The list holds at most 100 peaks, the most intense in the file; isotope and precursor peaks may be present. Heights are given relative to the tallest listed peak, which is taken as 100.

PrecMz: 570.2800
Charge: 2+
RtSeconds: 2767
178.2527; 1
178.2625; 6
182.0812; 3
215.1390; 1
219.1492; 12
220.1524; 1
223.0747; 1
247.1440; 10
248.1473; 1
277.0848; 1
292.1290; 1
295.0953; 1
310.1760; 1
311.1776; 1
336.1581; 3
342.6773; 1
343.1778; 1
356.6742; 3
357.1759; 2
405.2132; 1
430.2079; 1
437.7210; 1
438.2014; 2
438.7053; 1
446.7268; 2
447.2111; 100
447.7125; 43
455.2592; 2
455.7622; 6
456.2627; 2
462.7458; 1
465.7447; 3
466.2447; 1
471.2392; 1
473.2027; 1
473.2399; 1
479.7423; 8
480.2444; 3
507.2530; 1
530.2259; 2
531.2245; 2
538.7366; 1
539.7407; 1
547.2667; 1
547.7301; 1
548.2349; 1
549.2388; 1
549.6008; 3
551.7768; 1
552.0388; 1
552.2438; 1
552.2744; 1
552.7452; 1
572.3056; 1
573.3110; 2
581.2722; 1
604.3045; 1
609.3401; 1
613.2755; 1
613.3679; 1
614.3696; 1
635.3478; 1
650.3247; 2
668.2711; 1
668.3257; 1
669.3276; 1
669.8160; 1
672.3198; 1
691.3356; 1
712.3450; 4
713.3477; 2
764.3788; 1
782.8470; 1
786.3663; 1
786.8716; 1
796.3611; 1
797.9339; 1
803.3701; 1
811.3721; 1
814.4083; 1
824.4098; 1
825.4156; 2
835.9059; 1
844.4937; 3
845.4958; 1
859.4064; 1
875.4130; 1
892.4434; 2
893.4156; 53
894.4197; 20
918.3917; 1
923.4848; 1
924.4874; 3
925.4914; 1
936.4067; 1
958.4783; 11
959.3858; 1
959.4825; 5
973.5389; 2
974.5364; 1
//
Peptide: FVPSQHYVY 99%
PTMs: none | Molecular formula: C56H74N12O14 | Calculated mass: 1138.5447 Da | Share of listed intensity explained: 73% | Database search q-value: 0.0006 | Source protein: Neutrophil cytosol factor 1 (NCF1, P14598)
Peaks accounted for:
| m/z | ion |
|---|---|
| 182.0812 | y1 |
| 219.1492 | a2 |
| 220.1524 | a2 iso1 |
| 247.1440 | b2 |
| 248.1473 | b2 iso1 |
| 430.2079 | b7++ |
| 438.2014 | y7-H2O++ |
| 438.7053 | y7-H2O++ iso1 |
| 447.2111 | y7++ |
| 447.7125 | y7++ iso1 |
| 479.7423 | b8++ |
| 480.2444 | b8++ iso1 |
| 581.2722 | y4 |
| 613.2755 | PSQHY internal |
| 712.3450 | PSQHYV internal |
| 713.3477 | PSQHYV internal iso1 |
| 796.3611 | y6 |
| 859.4064 | b7 |
| 893.4156 | y7 |
| 894.4197 | y7 iso1 |
| 958.4783 | b8 |
| 959.4825 | b8 iso1 |

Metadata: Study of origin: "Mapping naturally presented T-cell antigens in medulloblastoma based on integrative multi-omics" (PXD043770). The sample was sourced from Homo sapiens. Protease treatment was omitted before the peptides were measured. Fragmentation by CID; spectra measured on Orbitrap Fusion Lumos.